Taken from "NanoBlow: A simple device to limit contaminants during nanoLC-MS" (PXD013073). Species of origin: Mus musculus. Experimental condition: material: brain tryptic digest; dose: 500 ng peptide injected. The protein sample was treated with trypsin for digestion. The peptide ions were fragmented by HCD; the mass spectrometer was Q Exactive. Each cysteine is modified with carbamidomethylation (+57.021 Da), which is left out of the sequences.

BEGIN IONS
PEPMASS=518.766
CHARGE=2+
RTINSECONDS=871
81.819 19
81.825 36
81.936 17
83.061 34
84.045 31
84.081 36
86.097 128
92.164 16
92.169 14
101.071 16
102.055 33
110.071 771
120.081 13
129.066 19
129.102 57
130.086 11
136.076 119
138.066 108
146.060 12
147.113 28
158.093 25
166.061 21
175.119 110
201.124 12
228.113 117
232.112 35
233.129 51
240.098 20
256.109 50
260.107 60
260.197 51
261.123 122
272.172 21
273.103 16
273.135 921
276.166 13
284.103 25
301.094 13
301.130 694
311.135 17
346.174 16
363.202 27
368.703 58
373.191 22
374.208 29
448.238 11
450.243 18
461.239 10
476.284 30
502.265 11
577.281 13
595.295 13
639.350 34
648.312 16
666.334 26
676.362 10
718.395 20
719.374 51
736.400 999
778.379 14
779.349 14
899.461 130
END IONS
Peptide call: HYPYISTR
Probability: 0.99
Theoretical neutral mass: 1035.5138 Da | Matched intensity: 80% | Bond coverage: 7 of 7 | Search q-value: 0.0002 | Protein's organism: Mus musculus | Precursor neutral mass: 1035.517 Da
Ion assignments: 175.119 -> y1+ | 276.166 -> y2+ | 363.202 -> y3+ | 476.284 -> y4+ | 639.350 -> y5+ | 736.400 -> y6+ | 368.703 -> y6++ | 899.461 -> y7+ | 301.130 -> b2+ | 158.093 -> y1-NH3+ | 346.174 -> y3-NH3+ | 718.395 -> y6-H2O+ | 719.374 -> y6-NH3+ | 273.135 -> a2+ | 201.124 -> internal-IS | 233.129 -> internal-YP-CO | 261.123 -> internal-YP | 374.208 -> internal-PYI | 461.239 -> internal-PYIS | 86.097 -> L/I immonium | 110.071 -> H immonium | 136.076 -> Y immonium